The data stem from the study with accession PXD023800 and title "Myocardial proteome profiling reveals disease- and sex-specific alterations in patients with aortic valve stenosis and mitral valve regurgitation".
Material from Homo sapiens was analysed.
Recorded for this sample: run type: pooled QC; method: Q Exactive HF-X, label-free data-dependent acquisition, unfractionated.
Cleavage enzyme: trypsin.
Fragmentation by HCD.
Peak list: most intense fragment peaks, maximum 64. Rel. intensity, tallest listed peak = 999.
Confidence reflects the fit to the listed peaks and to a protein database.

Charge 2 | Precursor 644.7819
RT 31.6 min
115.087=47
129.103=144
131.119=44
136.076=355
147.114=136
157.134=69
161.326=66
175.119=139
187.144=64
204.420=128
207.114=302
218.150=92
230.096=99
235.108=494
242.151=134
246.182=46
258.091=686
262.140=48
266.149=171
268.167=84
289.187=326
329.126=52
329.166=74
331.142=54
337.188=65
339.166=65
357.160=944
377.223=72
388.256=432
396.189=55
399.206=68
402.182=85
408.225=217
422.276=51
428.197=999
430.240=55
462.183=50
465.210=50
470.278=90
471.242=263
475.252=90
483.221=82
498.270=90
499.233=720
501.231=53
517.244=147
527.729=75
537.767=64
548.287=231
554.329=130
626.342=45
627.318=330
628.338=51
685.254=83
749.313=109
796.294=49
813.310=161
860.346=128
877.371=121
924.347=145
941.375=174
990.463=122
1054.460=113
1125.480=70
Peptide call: YAIQQM[Oxidation]M[Oxidation]EDK
P(correct): 99%
PTMs: oxidation on M6 and oxidation on M7
Precursor error: +1.3 ppm
Bonds covered: 7 of 9
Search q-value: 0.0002
Source protein: Myomesin-2 (MYOM2, P54296)
Protein positions: 129-138
Taxon: Homo sapiens
Stretches of unproven order: M6-E8
Assigned peaks:
115.087=47 ?
129.103=144 y1-H2O+
131.119=44 ?
136.076=355 imm. Y
147.114=136 y1+
157.134=69 ?
161.326=66 ?
175.119=139 ?
187.144=64 ?
204.420=128 ?
207.114=302 a2+
218.150=92 ?
230.096=99 ?
235.108=494 b2+
242.151=134 ?
246.182=46 ?
258.091=686 ?
262.140=48 y2+
266.149=171 ?
268.167=84 ?
289.187=326 ?
329.126=52 ?
329.166=74 ?
331.142=54 ?
337.188=65 ?
339.166=65 ?
357.160=944 ?
377.223=72 ?
388.256=432 ?
396.189=55 ?
399.206=68 ?
402.182=85 ?
408.225=217 ?
422.276=51 ?
428.197=999 ?
430.240=55 ?
462.183=50 y7-H2O++
465.210=50 ?
470.278=90 ?
471.242=263 ?
475.252=90 ?
483.221=82 ?
498.270=90 ?
499.233=720 ?
501.231=53 ?
517.244=147 internal IQQM[Oxidation]
527.729=75 y8++
537.767=64 ?
548.287=231 ?
554.329=130 ?
626.342=45 ?
627.318=330 ?
628.338=51 ?
685.254=83 y5+
749.313=109 y6-CH4SO+
796.294=49 y6-NH3+
813.310=161 y6+
860.346=128 ?
877.371=121 y7-CH4SO+
924.347=145 y7-NH3+
941.375=174 y7+
990.463=122 y8-CH4SO+
1054.460=113 y8+
1125.480=70 y9+